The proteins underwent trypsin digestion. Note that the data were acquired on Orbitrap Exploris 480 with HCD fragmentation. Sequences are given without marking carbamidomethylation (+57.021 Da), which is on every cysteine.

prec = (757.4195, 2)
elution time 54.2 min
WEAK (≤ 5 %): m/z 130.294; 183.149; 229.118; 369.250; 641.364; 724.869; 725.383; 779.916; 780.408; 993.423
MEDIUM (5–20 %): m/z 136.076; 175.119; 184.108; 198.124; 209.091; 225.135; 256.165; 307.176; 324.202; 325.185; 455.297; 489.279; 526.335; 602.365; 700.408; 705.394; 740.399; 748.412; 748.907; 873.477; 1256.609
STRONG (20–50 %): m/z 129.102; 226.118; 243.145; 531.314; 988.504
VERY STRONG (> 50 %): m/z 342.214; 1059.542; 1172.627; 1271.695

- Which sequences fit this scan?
  NKVLADDGVLTNVR (secure)

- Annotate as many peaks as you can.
  175.119	y1+
225.135	b2-H2O+
226.118	b2-NH3+
243.145	b2+
324.202	b3-H2O+
325.185	b3-NH3+
342.214	b3+
455.297	b4+
489.279	y4+
526.335	b5+
602.365	y5+
641.364	b6+
748.412	p-H2O++
748.907	p-NH3++
873.477	y8+
988.504	y9+
1059.542	y10+
1172.627	y11+
1271.695	y12+

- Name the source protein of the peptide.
  Uncharacterized protein (DWZ95_11715, A0A3E4KTU7, Bacteroides intestinalis), residues 978 to 991 (shared; other genes: 1).

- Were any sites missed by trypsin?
  After K2; 1 in total.

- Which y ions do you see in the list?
  y1, y4, y5, y8, y9, y10, y11 and y12.

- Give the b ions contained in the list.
  b2, b3, b4, b5 and b6.